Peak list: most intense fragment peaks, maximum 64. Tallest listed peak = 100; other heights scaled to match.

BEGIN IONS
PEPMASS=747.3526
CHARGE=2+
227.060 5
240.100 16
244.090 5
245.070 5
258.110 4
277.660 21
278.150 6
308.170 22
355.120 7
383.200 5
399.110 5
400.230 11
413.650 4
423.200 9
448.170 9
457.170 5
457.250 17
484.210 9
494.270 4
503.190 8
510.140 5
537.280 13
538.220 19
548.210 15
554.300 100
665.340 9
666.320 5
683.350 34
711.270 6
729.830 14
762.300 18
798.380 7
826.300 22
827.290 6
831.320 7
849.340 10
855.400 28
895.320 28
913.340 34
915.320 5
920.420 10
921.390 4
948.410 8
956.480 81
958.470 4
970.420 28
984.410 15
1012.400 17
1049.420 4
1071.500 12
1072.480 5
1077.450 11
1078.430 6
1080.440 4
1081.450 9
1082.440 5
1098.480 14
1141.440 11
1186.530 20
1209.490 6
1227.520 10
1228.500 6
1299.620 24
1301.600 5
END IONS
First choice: GHLDDPANQEIER (secure, 99%)
Mods: none
Chemical formula: C61H96N20O24
Matched intensity: 25%
Bond coverage: 6 of 12
Source protein: Aconitate hydratase, mitochondrial (Aco2, Q9ER34)
Organism: Rattus norvegicus
Neutral mass: 1492.691 Da
Order taken from the database: G1-H2, P6-Q9, I11-R13
Peaks accounted for: 956.480 y(8) | 1071.500 y(9) | 1186.530 y(10) | 1299.620 y(11) | 308.170 b(3) | 423.200 b(4) | 538.220 b(5) | 948.410 b(9) | 1077.450 b(10) | 920.420 a(9)

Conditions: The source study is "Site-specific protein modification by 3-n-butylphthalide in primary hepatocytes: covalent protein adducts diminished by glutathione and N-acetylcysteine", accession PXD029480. This sample is of Rattus norvegicus origin. The digestion used trypsin. Analysis was carried out on Q Exactive HF-X.